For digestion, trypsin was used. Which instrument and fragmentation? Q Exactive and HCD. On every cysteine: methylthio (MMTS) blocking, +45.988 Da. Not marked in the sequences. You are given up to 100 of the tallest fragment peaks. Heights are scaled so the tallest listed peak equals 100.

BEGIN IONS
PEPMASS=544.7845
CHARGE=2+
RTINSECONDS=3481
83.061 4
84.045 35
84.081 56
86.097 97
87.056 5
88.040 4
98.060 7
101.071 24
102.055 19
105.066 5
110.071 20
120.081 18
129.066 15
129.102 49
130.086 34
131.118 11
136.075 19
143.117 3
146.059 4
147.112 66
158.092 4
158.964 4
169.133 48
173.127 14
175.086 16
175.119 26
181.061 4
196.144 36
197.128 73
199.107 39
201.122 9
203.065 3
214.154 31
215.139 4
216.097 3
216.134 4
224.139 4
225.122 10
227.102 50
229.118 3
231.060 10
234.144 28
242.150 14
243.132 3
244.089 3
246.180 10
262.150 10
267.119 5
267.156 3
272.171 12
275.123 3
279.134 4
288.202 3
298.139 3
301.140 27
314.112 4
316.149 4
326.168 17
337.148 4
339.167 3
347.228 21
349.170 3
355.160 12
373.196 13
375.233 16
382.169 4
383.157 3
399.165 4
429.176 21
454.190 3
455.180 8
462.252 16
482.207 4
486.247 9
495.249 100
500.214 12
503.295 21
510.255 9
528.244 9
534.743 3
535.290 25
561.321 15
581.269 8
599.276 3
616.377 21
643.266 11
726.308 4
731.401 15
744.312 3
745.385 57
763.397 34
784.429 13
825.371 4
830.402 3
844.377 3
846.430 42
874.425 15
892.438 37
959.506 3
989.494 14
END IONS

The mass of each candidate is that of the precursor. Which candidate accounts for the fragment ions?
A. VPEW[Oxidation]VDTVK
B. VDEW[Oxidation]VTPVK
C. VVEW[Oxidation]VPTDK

A

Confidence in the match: 0.90
Marked peaks: {"imm(E-H2O)": 84.045, "imm(K-NH3)": 84.081, "imm(D)": 88.040, "imm(E)": 102.055, "y1-H2O": 129.102, "y1-NH3": 130.086, "y1": 147.112, "a2": 169.133, "b2": 197.128, "y2": 246.180, "internal VDT-H2O": 298.139, "internal VDT": 316.149, "b3": 326.168, "y3": 347.228, "y6-H2O^2+": 373.196, "internal PEW[Oxidation]": 429.176, "y4": 462.252, "y8-H2O^2+": 486.247, "y8^2+": 495.249, "b4": 528.244, "y5": 561.321, "internal PEW[Oxidation]VD": 643.266, "y6-H2O": 745.385, "y6": 763.397, "b7-H2O": 825.371, "y7-H2O": 874.425, "y7": 892.438, "y8": 989.494}